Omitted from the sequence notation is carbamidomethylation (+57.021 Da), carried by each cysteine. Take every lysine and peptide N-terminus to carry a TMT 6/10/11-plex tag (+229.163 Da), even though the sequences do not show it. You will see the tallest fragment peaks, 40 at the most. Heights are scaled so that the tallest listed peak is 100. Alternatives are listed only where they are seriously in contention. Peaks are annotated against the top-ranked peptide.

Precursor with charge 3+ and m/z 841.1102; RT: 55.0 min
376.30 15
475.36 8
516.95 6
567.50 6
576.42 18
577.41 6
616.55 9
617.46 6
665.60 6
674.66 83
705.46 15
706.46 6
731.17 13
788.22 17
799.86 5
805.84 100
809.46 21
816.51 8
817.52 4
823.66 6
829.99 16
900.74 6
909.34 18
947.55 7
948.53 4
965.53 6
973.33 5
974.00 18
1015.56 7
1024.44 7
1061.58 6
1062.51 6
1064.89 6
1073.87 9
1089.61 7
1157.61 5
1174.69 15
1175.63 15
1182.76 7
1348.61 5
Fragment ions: 376.30 is y1; 475.36 is y2; 576.42 is y3; 705.46 is y4; 947.55 is y6; 1061.58 is y7; 1174.69 is y8; 816.51 is b5; 516.95 is b7^2+; 567.50 is b8^2+; 674.66 is b10^2+; 731.17 is b11^2+; 788.22 is b12^2+; 909.34 is b14^2+; 1073.87 is b17^2+; 1157.61 is y8-17; 616.55 is b3 or b9^2+; 577.41 is y3 13C; 706.46 is y4 13C; 817.52 is b5 13C; 948.53 is y6 13C
Suggested sequence: DRDSISETVDLNNQETVK
Conf.: almost certain, 99%
Modifications: only the fixed ones
Mass error: +0.6 ppm
Backbone bonds with an ion: 10 of 17
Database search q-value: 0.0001
Taxon: Homo sapiens
Measured neutral mass: 2520.309 Da
Residues the ladder does not order: D1-I5, S6-E7, V9-D10, N13-Q14

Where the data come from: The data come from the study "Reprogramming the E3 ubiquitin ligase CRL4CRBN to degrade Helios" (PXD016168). Organism of origin: Homo sapiens. Sample conditions: run type: fraction series; strain: Jurkat; material: cells; health: T-cell acute lymphoblastic leukemia cell line; time: 4 hours; tmt channels: vehicle (DMSO) x3, ALV1 1 µM, ALV2 1 µM; fraction: 6. Protein cleavage by trypsin. Instrument: Orbitrap Fusion Lumos (fragmentation by CID). The fragment scans are low resolution (about ±0.5 m/z).